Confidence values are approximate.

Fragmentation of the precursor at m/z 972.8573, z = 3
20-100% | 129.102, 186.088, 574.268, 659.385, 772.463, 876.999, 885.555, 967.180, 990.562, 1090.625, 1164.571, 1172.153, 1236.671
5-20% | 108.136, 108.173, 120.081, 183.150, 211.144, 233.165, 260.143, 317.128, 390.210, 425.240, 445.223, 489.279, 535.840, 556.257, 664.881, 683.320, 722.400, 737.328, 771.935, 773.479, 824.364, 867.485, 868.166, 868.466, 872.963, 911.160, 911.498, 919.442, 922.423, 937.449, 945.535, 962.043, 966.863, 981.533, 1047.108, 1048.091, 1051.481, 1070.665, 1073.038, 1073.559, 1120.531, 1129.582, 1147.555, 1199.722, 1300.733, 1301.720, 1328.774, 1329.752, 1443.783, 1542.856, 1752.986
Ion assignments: 390.210 y3 +TNR, 489.279 y4 +V, 659.385 y6 +GI, 772.463 y7 +I, 885.555 y8 +L, 1070.665 y10 +GK, 535.840 y10++, 1199.722 y11 +E, 1328.774 y12 +E, 664.881 y12++, 1443.783 y13 +D, 722.400 y13++, 1542.856 y14 +V, 771.935 y14++, 1752.986 y16 +PI, 876.999 y16++, 962.043 y18++ +GI, 990.562 y19++ +G, 1047.108 y20++ +I, 1090.625 y21++ +S, 1172.153 y22++ +Y, 1236.671 y23++ +E, 1300.733 y24++ +K, 867.485 y24+++, 911.160 y25+++ +M, 186.088 b2 +AN, 317.128 b3 +M, 445.223 b4 +K, 574.268 b5 +E, 737.328 b6 +Y, 824.364 b7 +S, 937.449 b8 +I, 1051.481 b10 +GG, 1164.571 b11 +I, 1073.038 b20++, 1129.582 b21++ +I, 556.257 b5-H2O, 919.442 b8-H2O, 1147.555 b11-NH3, 966.863 prec-H2O+++, 967.180 prec-NH3+++, 183.150 internal-IP-CO, 211.144 internal-IP, 260.143 internal-MK, 425.240 internal-PIVD, 911.498 y25+++ iso1
Likeliest peptide: ANMKEYSIGGIPIVDEEGKLIGIVTNR
Probability correct: 99%
Error: +2.5 ppm; Explained intensity: 83%; Bonds covered: 20 of 26; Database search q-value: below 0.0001; Protein: Inosine-5'-monophosphate dehydrogenase (guaB, F0RFY9); Observed mass: 2915.550 Da

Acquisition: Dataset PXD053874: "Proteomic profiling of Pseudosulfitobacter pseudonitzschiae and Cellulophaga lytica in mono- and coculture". The study covers Cellulophaga lytica and Pseudosulfitobacter pseudonitzschiae. Sample conditions: material: cells from agar colonies; medium: RMAR agar (1.2% agar). Digestion: trypsin. MS instrument: Orbitrap Exploris 480 | fragmentation: HCD.